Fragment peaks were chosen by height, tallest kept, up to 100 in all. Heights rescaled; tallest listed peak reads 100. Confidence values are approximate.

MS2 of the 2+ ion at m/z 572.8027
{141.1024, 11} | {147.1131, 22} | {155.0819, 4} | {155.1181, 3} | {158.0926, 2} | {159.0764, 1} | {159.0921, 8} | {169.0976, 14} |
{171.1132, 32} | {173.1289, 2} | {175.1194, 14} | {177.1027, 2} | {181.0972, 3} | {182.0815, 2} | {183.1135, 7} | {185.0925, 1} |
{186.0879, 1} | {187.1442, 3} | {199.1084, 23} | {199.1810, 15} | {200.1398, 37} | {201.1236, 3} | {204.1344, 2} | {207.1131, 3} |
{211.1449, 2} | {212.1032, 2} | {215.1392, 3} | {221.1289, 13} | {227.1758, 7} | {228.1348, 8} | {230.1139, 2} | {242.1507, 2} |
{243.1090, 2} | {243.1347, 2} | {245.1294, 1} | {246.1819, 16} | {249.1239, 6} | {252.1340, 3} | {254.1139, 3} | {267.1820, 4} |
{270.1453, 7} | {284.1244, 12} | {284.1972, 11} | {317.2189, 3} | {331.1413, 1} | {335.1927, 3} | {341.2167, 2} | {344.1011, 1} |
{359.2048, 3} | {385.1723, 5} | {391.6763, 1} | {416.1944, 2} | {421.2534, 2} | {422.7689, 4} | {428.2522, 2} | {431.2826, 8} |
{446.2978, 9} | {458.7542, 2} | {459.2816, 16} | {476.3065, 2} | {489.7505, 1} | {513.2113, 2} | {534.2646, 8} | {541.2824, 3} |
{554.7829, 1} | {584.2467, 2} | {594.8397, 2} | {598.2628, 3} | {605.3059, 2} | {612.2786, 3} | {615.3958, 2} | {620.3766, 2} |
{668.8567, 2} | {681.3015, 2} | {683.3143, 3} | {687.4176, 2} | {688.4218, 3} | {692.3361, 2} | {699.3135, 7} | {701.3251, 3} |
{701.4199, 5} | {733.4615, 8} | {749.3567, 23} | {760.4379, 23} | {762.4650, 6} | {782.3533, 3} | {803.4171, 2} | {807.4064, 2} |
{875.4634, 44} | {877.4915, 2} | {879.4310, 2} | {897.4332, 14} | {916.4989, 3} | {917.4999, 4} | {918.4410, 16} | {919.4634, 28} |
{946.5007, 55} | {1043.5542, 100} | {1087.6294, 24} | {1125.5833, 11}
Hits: {"TPADWQTVVK": "very strong"}
Modifications: none | Theoretical neutral mass: 1143.5924 Da | Mass error: -1.4 ppm | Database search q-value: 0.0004 | Cleavage: one end was not made by the enzyme | Residues the ladder does not order: W5-Q6, T7-V8
Matched peaks: internal PA-CO 141.1024, y1 147.1131, W immonium 159.0921, internal PA 169.0976, a2 171.1132, internal TV-CO 173.1289, b2-H2O 181.0972, internal TV-H2O 183.1135, b2 199.1084, internal TV 201.1236, internal QT-H2O 212.1032, internal QT 230.1139, a3 242.1507, y2 246.1819, b3-H2O 252.1340, b3 270.1453, internal PAD 284.1244, b4 385.1723, internal WQT 416.1944, internal QTVV 428.2522, y4 446.2978, internal PADWQ 598.2628, b6-H2O 681.3015, b6 699.3135, y6 760.4379, b7-H2O 782.3533, y7 875.4634, y8 946.5007, y9 1043.5542

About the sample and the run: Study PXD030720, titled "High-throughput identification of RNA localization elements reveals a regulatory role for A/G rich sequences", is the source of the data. Source species: Mus musculus. Experimental condition: material: RNA pull-down eluate from differentiated neuronal cell lysate; extract: desthiobiotinylated RNA affinity purification. Digested with trypsin. Spectra were acquired on Q Exactive HF. Multiply charged fragments may be listed at their singly charged m/z, since the data were charge-deconvoluted.